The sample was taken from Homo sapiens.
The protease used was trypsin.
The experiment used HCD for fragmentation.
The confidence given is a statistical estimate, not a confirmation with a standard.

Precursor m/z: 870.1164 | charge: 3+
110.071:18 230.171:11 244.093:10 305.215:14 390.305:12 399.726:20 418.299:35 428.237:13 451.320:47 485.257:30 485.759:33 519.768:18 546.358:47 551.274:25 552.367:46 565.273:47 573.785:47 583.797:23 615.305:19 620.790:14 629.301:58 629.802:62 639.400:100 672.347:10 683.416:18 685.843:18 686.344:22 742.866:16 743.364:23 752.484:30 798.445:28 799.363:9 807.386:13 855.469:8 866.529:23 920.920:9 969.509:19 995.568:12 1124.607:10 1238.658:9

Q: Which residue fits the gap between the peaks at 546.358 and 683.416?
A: The interval measures 137.058 and matches histidine (H), residue mass 137.059.

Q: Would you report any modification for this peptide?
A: Yes. What should be reported: a TMTpro tag on the N-terminus, deamidation on N4, carbamidomethylation on C7 and a TMTpro tag on K17.

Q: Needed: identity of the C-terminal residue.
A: K, lysine.

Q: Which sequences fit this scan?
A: [+304.2071]-IQHN[+0.9840]GNC[+57.0215]QLNEENLSTK[+304.2071] 0.99

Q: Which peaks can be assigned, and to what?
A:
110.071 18 imm(H)
230.171 11 n/a
244.093 10 int NE
305.215 14 tag ion
390.305 12 a1
399.726 20 b4(2+)
418.299 35 b1
428.237 13 b5(2+)
451.320 47 y1
485.257 30 b6(2+)
485.759 33 b6(2+) 13C
519.768 18 n/a
546.358 47 b2
551.274 25 n/a
552.367 46 y2
565.273 47 b7(2+)
573.785 47 n/a
583.797 23 n/a
615.305 19 n/a
620.790 14 b8-17(2+)
629.301 58 b8(2+)
629.802 62 b8(2+) 13C
639.400 100 y3
672.347 10 n/a
683.416 18 b3
685.843 18 b9(2+)
686.344 22 b9(2+) 13C
742.866 16 b10(2+)
743.364 23 b10(2+) 13C
752.484 30 y4
798.445 28 b4
799.363 9 n/a
807.386 13 b11(2+)
855.469 8 b5
866.529 23 y5
920.920 9 n/a
969.509 19 b6
995.568 12 y6
1124.607 10 y7
1238.658 9 y8

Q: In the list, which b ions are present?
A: b1, b2, b3, b4, b5, b6, b7, b8, b9, b10 and b11.